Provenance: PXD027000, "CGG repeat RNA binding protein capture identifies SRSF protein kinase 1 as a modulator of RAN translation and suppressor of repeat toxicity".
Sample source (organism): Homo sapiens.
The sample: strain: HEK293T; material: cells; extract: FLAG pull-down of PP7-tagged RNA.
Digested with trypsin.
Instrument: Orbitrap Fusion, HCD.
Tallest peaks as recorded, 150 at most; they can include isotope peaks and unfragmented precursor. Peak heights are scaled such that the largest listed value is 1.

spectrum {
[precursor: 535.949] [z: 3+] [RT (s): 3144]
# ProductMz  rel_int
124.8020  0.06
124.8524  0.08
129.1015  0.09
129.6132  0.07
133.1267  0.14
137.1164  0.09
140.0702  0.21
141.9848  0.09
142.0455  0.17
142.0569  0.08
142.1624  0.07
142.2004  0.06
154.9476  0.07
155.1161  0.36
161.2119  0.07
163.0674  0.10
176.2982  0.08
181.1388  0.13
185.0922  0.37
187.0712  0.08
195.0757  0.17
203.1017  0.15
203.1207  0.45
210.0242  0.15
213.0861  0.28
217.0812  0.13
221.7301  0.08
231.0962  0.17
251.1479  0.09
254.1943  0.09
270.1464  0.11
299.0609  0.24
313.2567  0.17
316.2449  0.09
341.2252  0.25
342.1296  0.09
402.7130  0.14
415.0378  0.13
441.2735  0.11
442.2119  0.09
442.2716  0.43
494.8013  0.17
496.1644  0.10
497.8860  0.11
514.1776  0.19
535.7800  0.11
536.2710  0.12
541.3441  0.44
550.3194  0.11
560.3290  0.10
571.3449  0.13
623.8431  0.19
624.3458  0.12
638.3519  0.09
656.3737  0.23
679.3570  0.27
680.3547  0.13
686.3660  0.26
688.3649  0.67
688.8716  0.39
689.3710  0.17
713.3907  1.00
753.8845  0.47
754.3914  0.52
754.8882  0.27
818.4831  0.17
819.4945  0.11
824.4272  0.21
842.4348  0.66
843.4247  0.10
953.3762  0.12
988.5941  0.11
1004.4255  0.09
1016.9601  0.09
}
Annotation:
* 181.1388 = y1 +R(+6)
* 313.2567 = y2 +K(+4)
* 571.3449 = y4 +EE
* 686.3660 = y5 +D
* 818.4831 = y6 +K(+4)
* 988.5941 = y8 +GL
* 494.8013 = y8(2+)
* 623.8431 = y10(2+) +EE
* 688.3649 = y11(2+) +E
* 753.8845 = y12(2+) +M
* 550.3194 = y9-H2O(2+)
* 679.3570 = y11-H2O(2+)
* 203.1207 = a2
* 624.3458 = y10(2+)+i
* 688.8716 = y11(2+)+i
* 689.3710 = y11(2+)+2i
* 754.3914 = y12(2+)+i
* 754.8882 = y12(2+)+2i
Possible sequences:
1. VMEEEGLK(+4)DEEK(+4)R(+6), 99%
Modifications: a SILAC label on K8, a SILAC label on K12 and a heavy SILAC label on R13 | Cleavages seen: 9 of 12 | Source protein: Serine/threonine-protein kinase 38 (STK38, Q15208) | Protein positions: 51-63 | Neutral mass: 1604.825 Da | Order taken from the database: G6-L7